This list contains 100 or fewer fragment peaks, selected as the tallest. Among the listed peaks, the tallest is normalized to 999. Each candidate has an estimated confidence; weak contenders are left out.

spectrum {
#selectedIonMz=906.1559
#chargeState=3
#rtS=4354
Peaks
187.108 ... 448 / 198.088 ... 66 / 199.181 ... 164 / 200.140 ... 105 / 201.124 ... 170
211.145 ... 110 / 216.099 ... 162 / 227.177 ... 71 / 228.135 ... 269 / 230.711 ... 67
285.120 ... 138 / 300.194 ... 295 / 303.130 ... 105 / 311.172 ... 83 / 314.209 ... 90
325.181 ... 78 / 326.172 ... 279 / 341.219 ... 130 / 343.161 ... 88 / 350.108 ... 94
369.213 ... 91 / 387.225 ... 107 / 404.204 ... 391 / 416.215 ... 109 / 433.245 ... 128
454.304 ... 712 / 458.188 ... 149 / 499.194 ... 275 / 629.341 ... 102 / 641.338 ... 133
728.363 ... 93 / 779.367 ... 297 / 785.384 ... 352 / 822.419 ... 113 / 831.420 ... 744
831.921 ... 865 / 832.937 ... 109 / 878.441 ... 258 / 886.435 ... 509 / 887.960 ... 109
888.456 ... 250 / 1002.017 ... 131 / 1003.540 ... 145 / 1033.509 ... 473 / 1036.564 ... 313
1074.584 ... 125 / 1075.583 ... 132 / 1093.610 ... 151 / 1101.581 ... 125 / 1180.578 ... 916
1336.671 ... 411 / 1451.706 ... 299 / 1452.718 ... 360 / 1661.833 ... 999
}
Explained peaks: y4 (433.245); y6 +HA (641.338); y7 +S (728.363); y8 +G (785.384); y9 +T (886.435); y10 +F (1033.509); y11 +F (1180.578); y13 +GV (1336.671); y14 +D (1451.706); y16 +PI (1661.833); y16(2+) (831.420); y17(2+) +L (887.960); y21(2+) (1101.581); b2 +SV (187.108); b3 +I (300.194); b4 +S (387.225); y4-NH3 (416.215); y16-H2O(2+) (822.419); b4-H2O (369.213); int. SQ-H2O (198.088); int. LL-CO (199.181); int. LN-CO (200.140); int. IS (201.124); int. LP (211.145); int. SQ (216.099); int. LL (227.177); int. LN (228.135); int. SQS-H2O (285.120); int. SQS (303.130); int. SLL (314.209); int. PID (326.172); int. LLN (341.219); int. LLNL (454.304); y16(2+)+i (831.921); y14+i (1452.718)
Proposed peptide: SVISQSLLNLPIDGVFFTGSHATGQK
Confidence in the match: 99%
Molecular formula: C122H194N32O38
Error: +8.3 ppm
Intensity explained: 76%
Cleavages seen: 15 of 25
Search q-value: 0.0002
Organism: Dictyostelium discoideum

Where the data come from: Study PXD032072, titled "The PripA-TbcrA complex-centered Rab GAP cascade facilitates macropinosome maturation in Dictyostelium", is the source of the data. In terms of species, the sample is from Dictyostelium discoideum. The protease used was trypsin. Setup: Q Exactive, HCD.